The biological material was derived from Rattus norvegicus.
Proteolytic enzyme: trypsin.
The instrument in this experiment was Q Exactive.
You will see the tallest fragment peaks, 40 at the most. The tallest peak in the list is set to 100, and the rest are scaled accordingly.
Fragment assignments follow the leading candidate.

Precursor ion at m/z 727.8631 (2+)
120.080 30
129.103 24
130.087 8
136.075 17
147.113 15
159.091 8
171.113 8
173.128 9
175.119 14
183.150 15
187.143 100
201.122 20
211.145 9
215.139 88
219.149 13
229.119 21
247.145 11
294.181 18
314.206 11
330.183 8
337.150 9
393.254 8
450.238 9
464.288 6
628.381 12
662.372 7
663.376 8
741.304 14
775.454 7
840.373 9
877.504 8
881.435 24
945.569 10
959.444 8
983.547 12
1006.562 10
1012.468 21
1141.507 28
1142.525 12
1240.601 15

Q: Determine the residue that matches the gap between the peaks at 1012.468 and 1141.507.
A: The peaks are 129.039 apart, matching glutamate (E) with residue mass 129.043.

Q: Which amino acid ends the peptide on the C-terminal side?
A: K, lysine.

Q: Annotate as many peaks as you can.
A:
187.143 a2
215.139 b2
120.080 Imm-F
1141.507 y10
881.435 y8
129.103 y1-H2O
1012.468 y9
229.119 internal-VE
201.122 internal-VE-CO
294.181 y2
147.113 y1
1240.601 y11
219.149 internal-VF-CO
314.206 b3
247.145 internal-VF
130.087 y1-NH3
171.113 internal-AV
393.254 y3
464.288 y4

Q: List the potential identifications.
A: TLVEMSDNTAVFK
Match confidence: confident

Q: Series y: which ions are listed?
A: y1, y2, y3, y4, y8, y9, y10 and y11.

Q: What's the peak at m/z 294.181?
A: The m/z 294.181 peak is y2, meaning the last 2 residues (FK), charge 1+.